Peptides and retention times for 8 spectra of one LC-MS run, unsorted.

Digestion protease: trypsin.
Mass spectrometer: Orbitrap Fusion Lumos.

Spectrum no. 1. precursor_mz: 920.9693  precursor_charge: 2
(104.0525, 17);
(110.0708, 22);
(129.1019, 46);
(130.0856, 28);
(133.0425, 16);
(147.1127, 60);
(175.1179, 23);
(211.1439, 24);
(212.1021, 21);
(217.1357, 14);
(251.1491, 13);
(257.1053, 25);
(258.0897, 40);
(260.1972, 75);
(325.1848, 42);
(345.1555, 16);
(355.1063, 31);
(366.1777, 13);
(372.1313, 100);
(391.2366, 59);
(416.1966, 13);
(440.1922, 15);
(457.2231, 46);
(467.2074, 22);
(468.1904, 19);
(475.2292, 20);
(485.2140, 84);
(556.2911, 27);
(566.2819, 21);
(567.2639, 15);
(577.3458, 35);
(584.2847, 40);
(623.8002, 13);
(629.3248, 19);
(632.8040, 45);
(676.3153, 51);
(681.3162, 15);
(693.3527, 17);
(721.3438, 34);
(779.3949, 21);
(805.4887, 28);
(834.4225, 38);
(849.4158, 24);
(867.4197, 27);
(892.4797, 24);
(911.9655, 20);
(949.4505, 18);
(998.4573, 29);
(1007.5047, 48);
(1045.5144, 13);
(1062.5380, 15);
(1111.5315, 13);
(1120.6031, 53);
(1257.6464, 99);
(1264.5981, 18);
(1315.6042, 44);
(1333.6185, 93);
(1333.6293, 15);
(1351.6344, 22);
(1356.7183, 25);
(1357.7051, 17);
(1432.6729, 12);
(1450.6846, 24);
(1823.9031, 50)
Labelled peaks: 104.05 = imm(M), 110.07 = imm(H), 129.10 = y1-18, 130.09 = y1-17, 133.04 = a1, 147.11 = y1, 212.10 = int(PN), 251.15 = int(HL), 258.09 = b2, 260.20 = y2, 325.18 = int(PNL), 355.11 = b3-17, 366.18 = int(HLD), 372.13 = b3, 391.24 = y3, 457.22 = a4, 467.21 = b4-18, 468.19 = b4-17, 475.23 = b8(2+), 485.21 = b4, 556.29 = a5, 566.28 = b5-18, 567.26 = b5-17, 577.35 = y5, 584.28 = b5, 623.80 = b11-18(2+), 629.32 = y11(2+), 632.80 = b11(2+), 676.32 = b12(2+), 693.35 = a6, 721.34 = b6, 779.39 = y7, 834.42 = b7, 892.48 = y8, 911.97 = p-18(2+), 949.45 = b8, 1007.50 = y9, 1045.51 = b9-17, 1062.54 = b9, 1120.60 = y10, 1257.65 = y11, 1264.60 = b11, 1333.62 = b12-18, 1351.63 = b12, 1356.72 = y12, 1432.67 = b13-18, 1450.68 = b13
Match: C(+57.02)PNLVHLDLSDSVMLK
Confidence: 0.99
Eluted at 12.9 min

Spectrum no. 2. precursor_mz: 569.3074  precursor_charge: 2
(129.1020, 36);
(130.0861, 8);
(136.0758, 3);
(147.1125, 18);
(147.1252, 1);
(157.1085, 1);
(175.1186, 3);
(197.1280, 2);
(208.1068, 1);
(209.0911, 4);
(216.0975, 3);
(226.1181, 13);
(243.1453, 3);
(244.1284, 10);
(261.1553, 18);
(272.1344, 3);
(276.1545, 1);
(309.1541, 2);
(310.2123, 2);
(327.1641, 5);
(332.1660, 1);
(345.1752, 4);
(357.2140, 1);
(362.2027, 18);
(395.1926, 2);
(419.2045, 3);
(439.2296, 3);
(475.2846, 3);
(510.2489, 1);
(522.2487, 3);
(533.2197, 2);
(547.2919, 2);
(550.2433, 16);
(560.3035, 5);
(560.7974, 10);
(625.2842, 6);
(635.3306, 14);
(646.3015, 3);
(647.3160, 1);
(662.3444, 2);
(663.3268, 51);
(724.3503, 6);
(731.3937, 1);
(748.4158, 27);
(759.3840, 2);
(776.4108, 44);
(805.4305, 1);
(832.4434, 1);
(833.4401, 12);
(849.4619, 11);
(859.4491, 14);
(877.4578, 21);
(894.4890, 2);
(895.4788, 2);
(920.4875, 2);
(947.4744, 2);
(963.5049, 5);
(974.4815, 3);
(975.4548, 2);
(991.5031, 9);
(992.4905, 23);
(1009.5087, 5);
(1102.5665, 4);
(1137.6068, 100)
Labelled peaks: 129.10 = y1-18, 130.09 = y1-17, 147.11 = y1, 216.10 = int(TN), 243.15 = y2-18, 244.13 = y2-17, 261.16 = y2, 272.13 = b2, 332.17 = b5(2+), 345.18 = y3-17, 362.20 = y3, 419.20 = b3, 439.23 = b7(2+), 475.28 = y4, 522.25 = a4, 533.22 = b4-17, 550.24 = b4, 560.30 = p-18(2+), 560.80 = p-17(2+), 635.33 = a5, 646.30 = b5-17, 663.33 = b5, 748.42 = a6, 759.38 = b6-17, 776.41 = b6, 849.46 = a7, 859.45 = b7-18, 877.46 = b7, 963.50 = a8, 974.48 = b8-17, 991.50 = b8, 1137.61 = p
Match: RDFMLITNK
Confidence: 0.99
Eluted at 7.8 min

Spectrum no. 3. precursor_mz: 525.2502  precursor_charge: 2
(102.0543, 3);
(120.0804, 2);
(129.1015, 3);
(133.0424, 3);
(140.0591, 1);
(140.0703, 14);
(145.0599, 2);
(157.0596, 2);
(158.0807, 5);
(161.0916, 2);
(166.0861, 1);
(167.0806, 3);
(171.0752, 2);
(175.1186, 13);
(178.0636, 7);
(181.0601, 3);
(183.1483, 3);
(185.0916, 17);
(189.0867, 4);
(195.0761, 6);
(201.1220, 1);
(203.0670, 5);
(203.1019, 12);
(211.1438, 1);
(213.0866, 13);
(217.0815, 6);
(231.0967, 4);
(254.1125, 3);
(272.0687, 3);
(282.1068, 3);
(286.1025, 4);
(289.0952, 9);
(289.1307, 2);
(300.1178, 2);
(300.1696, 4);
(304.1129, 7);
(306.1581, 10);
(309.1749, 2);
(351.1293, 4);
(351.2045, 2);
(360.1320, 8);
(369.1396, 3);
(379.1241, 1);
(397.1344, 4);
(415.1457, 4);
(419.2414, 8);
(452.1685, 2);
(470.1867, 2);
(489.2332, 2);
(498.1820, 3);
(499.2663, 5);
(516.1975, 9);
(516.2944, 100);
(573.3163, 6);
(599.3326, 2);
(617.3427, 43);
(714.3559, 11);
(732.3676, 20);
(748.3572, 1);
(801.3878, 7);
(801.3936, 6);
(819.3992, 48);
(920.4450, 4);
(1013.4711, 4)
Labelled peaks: 102.05 = a1, 161.09 = int(TS-28), 171.08 = int(TS-18), 175.12 = y1, 183.15 = int(PI-28), 189.09 = int(TS), 203.07 = int(SD), 203.10 = a2, 211.14 = int(PI), 213.09 = b2-18, 217.08 = int(DT), 231.10 = b2, 286.10 = int(TSD-18), 289.13 = y2-17, 300.12 = b3-18, 300.17 = y5-18(2+), 304.11 = int(TSD), 306.16 = y2, 309.17 = y5(2+), 415.15 = b4-18, 419.24 = y3, 499.27 = y4-17, 516.29 = y4, 599.33 = y5-18, 617.34 = y5, 714.36 = y6-18, 732.37 = y6, 801.39 = y7-18, 819.40 = y7, 920.45 = y8
Match: ETSDTPIMR
Confidence: 0.99
Eluted at 5.7 min

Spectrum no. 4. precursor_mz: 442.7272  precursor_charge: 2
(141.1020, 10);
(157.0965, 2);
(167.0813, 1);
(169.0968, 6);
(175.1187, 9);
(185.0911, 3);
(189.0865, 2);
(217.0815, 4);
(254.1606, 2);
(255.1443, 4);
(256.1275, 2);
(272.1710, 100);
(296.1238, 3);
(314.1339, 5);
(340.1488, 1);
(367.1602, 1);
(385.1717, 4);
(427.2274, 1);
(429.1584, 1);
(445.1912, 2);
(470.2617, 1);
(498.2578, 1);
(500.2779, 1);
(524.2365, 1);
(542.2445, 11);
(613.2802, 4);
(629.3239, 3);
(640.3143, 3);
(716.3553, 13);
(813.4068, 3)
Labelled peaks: 141.10 = a2, 157.10 = int(PS-28), 167.08 = int(PS-18), 169.10 = b2, 175.12 = y1, 185.09 = int(PS), 189.09 = int(SE-28), 217.08 = int(SE), 254.16 = y2-18, 255.14 = y2-17, 256.13 = b3, 272.17 = y2, 296.12 = int(PSE-18), 314.13 = int(PSE), 367.16 = b4-18, 385.17 = b4, 445.19 = int(SEID), 470.26 = a5, 498.26 = b5, 500.28 = y4, 542.24 = int(PSEID), 613.28 = b6, 629.32 = y5, 716.36 = y6, 813.41 = y7
Match: APSEIDPR
Confidence: 0.99
Eluted at 4.4 min

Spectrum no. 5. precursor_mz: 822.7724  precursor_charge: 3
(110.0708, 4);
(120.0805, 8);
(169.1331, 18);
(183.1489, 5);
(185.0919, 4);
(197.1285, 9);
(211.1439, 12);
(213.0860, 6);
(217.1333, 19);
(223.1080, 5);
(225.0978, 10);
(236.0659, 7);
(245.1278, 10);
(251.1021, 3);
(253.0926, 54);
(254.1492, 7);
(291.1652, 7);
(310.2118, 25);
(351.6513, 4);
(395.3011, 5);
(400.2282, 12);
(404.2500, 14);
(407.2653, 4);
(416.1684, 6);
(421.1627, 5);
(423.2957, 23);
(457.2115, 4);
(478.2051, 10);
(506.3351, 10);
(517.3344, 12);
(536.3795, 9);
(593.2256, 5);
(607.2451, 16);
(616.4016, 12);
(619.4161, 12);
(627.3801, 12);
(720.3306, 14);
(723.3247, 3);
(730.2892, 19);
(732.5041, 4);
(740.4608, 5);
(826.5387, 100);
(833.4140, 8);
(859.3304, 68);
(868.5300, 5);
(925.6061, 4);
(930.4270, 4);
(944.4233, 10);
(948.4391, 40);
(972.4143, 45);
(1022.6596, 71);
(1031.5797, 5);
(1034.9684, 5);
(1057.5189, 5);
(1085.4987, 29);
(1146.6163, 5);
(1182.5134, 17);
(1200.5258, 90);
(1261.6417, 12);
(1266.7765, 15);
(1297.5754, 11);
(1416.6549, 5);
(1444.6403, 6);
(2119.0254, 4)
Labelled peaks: 110.07 = imm(H), 120.08 = imm(F), 169.13 = int(PV-28), 183.15 = int(PL-28), 185.09 = int(DP-28), 197.13 = int(PV), 211.14 = int(PL), 213.09 = int(DP), 217.13 = int(PF-28), 225.10 = a2, 245.13 = int(PF), 253.09 = b2, 291.17 = y3, 310.21 = int(VPL), 404.25 = y4, 407.27 = int(PVPL), 421.16 = b7-18(2+), 423.30 = int(PLVI), 478.21 = b4, 506.34 = int(PVPLV), 517.33 = y5, 536.38 = int(PLVII), 593.23 = b5, 607.25 = int(PQDHE), 616.40 = y6, 619.42 = int(PVPLVI), 720.33 = int(PQDHEL), 730.29 = b6, 826.54 = y8, 859.33 = b7, 925.61 = y9, 944.42 = a8, 972.41 = b8, 1022.66 = y10, 1085.50 = b9, 1182.51 = b10-18, 1200.53 = b10, 1266.78 = y12, 1297.58 = b11, 1416.65 = a12, 1444.64 = b12
Match: DHPQDHELIDPFPVPLVIIGSK
Confidence: 0.99
Eluted at 16.1 min

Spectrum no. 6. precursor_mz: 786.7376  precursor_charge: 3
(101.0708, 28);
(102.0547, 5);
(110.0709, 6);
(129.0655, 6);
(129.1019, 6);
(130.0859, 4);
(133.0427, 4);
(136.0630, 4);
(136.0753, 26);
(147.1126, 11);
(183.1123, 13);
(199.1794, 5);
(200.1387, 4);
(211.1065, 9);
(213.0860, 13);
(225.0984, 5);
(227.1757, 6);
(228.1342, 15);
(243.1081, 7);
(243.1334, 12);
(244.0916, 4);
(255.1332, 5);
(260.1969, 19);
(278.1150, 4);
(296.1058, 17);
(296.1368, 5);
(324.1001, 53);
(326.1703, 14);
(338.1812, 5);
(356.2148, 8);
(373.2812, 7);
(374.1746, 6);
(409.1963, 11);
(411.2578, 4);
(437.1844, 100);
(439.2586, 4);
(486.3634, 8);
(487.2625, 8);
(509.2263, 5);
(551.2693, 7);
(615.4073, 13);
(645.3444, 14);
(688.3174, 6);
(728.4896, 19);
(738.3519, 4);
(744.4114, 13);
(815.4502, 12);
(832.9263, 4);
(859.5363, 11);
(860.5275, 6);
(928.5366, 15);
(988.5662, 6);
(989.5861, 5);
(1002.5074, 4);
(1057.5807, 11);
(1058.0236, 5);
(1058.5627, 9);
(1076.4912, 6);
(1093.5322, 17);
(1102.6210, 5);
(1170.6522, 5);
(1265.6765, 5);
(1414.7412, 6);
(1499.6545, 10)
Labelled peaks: 101.07 = imm(Q), 102.05 = imm(E), 110.07 = imm(H), 129.10 = y1-18, 130.09 = y1-17, 136.08 = imm(Y), 147.11 = y1, 200.14 = a2, 211.11 = b2-17, 228.13 = b2, 260.20 = y2, 296.14 = int(ASH), 338.18 = b3-18, 356.21 = int(LEL), 373.28 = y3, 374.17 = int(EML), 486.36 = y4, 615.41 = y5, 728.49 = y6, 859.54 = y7, 988.57 = y8, 1076.49 = b10-17, 1093.53 = b10, 1102.62 = y9, 1265.68 = y10, 1499.65 = b13
Match: LNQAASHLEEYNEMLELILK
Confidence: 0.99
Eluted at 15.8 min

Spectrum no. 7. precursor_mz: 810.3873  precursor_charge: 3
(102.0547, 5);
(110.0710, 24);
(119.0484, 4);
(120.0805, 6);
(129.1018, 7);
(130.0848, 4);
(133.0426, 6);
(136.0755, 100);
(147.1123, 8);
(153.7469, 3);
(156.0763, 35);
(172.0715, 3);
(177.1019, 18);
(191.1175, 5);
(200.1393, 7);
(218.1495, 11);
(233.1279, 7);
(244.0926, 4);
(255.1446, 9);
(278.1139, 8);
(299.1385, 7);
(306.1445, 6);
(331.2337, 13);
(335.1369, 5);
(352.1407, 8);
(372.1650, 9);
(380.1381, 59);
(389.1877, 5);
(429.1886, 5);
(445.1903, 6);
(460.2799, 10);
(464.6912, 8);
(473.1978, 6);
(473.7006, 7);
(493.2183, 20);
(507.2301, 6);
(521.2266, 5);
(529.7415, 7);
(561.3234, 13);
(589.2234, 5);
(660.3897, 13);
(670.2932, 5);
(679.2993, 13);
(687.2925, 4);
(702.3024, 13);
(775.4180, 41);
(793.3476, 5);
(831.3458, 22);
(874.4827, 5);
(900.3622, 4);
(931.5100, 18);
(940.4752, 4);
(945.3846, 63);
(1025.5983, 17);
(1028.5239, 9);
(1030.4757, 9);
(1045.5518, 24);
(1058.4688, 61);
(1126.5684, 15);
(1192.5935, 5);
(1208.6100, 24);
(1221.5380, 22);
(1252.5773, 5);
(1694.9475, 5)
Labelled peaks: 102.05 = imm(E), 110.07 = imm(H), 120.08 = imm(F), 129.10 = y1-18, 130.08 = y1-17, 133.04 = imm(C(cam)), 136.08 = imm(Y), 147.11 = y1, 172.07 = int(NG), 200.14 = y2-18, 218.15 = y2, 244.09 = int(EN), 278.11 = int(YN), 331.23 = y3, 335.14 = int(YNG), 372.17 = b3, 429.19 = b4, 445.19 = int(DVTE), 460.28 = y4, 464.69 = b8-17(2+), 473.20 = b8(2+), 473.70 = b8(2+) isotope, 521.23 = b9-17(2+), 529.74 = b9(2+), 561.32 = y5, 589.22 = b5, 660.39 = y6, 702.30 = b6, 775.42 = y7, 831.35 = b7, 874.48 = y8, 931.51 = y9, 945.38 = b8, 1028.52 = y10-17, 1030.48 = a9, 1045.55 = y10, 1058.47 = b9, 1208.61 = y11, 1221.54 = b10
Match: SFHGC(+57.02)LENLYYNGVDVTELAK
Confidence: 0.99
Eluted at 13.0 min

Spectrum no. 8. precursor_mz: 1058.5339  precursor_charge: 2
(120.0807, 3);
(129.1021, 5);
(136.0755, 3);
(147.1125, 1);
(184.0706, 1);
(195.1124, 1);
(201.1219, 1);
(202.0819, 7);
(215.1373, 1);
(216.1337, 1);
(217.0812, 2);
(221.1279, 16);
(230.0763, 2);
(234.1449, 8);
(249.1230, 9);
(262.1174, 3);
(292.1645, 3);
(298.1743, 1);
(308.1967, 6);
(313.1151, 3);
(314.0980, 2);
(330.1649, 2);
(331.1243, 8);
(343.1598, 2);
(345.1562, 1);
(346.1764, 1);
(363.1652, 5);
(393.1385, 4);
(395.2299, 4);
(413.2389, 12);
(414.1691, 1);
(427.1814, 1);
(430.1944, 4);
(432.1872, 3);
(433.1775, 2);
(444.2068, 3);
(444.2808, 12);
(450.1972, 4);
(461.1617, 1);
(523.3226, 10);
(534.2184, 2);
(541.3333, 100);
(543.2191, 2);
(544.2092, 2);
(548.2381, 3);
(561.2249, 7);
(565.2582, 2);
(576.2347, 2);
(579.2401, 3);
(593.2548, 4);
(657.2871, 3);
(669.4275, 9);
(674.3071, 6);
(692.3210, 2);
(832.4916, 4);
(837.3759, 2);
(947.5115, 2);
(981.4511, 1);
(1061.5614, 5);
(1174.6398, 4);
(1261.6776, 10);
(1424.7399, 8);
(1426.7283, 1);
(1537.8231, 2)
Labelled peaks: 120.08 = imm(F), 129.10 = y1-18, 136.08 = imm(Y), 147.11 = y1, 184.07 = int(NS-18), 195.11 = int(PP), 201.12 = int(SL), 202.08 = int(NS), 216.13 = y2-18, 217.08 = int(SE), 221.13 = a2, 230.08 = int(ND), 234.14 = y2, 249.12 = b2, 262.12 = int(FN), 292.16 = int(YK), 298.17 = int(PIS), 308.20 = int(PPI), 313.12 = int(NSE-18), 330.16 = int(SEL), 331.12 = int(NSE), 343.16 = int(LND), 345.16 = b3-18, 363.17 = b3, 393.14 = int(NDY), 395.23 = int(PPIS), 430.19 = int(SLND), 432.19 = b4-18, 444.21 = int(NSEL), 444.28 = y4, 450.20 = b4, 523.32 = y5-18, 541.33 = y5, 561.22 = b5-18, 579.24 = b5, 669.43 = y6, 674.31 = b6-18, 692.32 = b6, 832.49 = y7, 837.38 = b7-18, 947.51 = y8, 1061.56 = y9, 1174.64 = y10, 1261.68 = y11, 1424.74 = y12, 1537.82 = y13
Match: TFNSELYSLNDYKPPISK
Confidence: 0.99
Eluted at 11.3 min